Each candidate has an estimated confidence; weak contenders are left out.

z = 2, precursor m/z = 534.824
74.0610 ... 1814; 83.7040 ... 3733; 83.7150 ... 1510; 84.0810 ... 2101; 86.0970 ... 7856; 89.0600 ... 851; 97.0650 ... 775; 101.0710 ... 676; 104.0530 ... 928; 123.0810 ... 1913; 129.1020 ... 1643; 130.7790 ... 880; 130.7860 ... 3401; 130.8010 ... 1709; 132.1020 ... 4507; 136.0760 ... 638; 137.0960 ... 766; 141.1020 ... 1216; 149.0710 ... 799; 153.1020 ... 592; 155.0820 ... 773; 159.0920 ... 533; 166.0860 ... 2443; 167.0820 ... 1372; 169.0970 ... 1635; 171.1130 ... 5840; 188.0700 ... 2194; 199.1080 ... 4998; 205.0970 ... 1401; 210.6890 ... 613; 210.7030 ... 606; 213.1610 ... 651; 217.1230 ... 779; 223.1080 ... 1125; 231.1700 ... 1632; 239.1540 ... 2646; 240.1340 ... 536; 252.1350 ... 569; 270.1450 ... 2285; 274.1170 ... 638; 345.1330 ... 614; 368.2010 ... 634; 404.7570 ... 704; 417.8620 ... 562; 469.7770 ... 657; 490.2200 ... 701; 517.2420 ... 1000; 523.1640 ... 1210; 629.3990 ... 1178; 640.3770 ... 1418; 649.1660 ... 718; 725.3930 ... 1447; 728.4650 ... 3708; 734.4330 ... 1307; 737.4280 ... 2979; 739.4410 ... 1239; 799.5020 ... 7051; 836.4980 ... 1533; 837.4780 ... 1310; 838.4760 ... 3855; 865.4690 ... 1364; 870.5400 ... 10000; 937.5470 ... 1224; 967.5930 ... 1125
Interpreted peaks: 132.1020 (y1+ +L) | 231.1700 (y2+ +V) | 629.3990 (y5+ +REL) | 728.4650 (y6+ +V) | 799.5020 (y7+ +A) | 870.5400 (y8+ +A) | 967.5930 (y9+ +P) | 199.1080 (b2+ +TP) | 270.1450 (b3+ +A) | 725.3930 (b7+) | 838.4760 (b8+ +L) | 937.5470 (b9+ +V) | 213.1610 (y2-H2O+) | 252.1350 (b3-H2O+) | 74.0610 (a1+) | 171.1130 (a2+) | 141.1020 (int. PA-CO) | 169.0970 (int. PA) | 240.1340 (int. PAA) | 86.0970 (imm(L/I))
Top candidate: TPAAVRELVL, near certain, 99%
Mods: none | Bond coverage: 8 of 9 | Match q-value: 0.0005 | Protein match: Acidic leucine-rich nuclear phosphoprotein 32 family member B (ANP32B, Q92688) | Location: 15-24 | Organism: Homo sapiens | Observed mass: 1067.633 Da

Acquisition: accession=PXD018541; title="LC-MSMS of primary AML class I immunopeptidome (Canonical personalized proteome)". Biological source: Homo sapiens. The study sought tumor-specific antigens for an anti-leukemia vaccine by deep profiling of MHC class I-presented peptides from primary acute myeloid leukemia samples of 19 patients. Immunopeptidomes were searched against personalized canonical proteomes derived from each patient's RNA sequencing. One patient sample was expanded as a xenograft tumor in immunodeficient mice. Experimental condition: material: leukemic blasts; clinical group: acute myeloid leukemia; extract: MHC class I peptides. Proteolytic digestion was not part of the sample preparation. The mass spectrometer was Q Exactive HF.